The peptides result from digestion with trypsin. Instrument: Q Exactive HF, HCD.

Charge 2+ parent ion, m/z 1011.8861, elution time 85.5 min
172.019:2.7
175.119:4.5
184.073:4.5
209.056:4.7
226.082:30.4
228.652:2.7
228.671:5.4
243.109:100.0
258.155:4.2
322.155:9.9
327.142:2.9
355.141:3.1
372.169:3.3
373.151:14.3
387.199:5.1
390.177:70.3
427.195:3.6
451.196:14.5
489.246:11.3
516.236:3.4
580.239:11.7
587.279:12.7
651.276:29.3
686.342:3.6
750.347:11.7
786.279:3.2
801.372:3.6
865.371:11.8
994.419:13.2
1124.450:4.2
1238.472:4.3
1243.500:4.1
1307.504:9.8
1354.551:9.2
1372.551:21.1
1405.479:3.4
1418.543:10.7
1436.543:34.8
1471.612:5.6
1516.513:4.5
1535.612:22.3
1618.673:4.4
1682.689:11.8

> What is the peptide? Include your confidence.
NQFVES(ph)DEEDVAEEM(ox)R
Confidence: 99%

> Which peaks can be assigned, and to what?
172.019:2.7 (?)
175.119:4.5 (y1)
184.073:4.5 (?)
209.056:4.7 (?)
226.082:30.4 (b2-NH3)
228.652:2.7 (?)
228.671:5.4 (?)
243.109:100.0 (b2)
258.155:4.2 (y2-CH4SO)
322.155:9.9 (y2)
327.142:2.9 (?)
355.141:3.1 (?)
372.169:3.3 (b3-H2O)
373.151:14.3 (b3-NH3)
387.199:5.1 (y3-CH4SO)
390.177:70.3 (b3)
427.195:3.6 (?)
451.196:14.5 (y3)
489.246:11.3 (b4)
516.236:3.4 (y4-CH4SO)
580.239:11.7 (y4)
587.279:12.7 (y5-CH4SO)
651.276:29.3 (y5)
686.342:3.6 (y6-CH4SO)
750.347:11.7 (y6)
786.279:3.2 (?)
801.372:3.6 (y7-CH4SO)
865.371:11.8 (y7)
994.419:13.2 (y8)
1124.450:4.2 (?)
1238.472:4.3 (y10)
1243.500:4.1 (?)
1307.504:9.8 (y11-H3PO4)
1354.551:9.2 (?)
1372.551:21.1 (?)
1405.479:3.4 (y11)
1418.543:10.7 (?)
1436.543:34.8 (y12-H3PO4)
1471.612:5.6 (?)
1516.513:4.5 (y12-H2O)
1535.612:22.3 (y13-H3PO4)
1618.673:4.4 (?)
1682.689:11.8 (y14-H3PO4)

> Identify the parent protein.
UBA domain-containing protein (CELE_T24B8.7, G5EG81), residues 199 to 214.

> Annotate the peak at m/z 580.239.
You are looking at y4 at m/z 580.239, which corresponds to the last 4 residues (EEMR), charge 1+.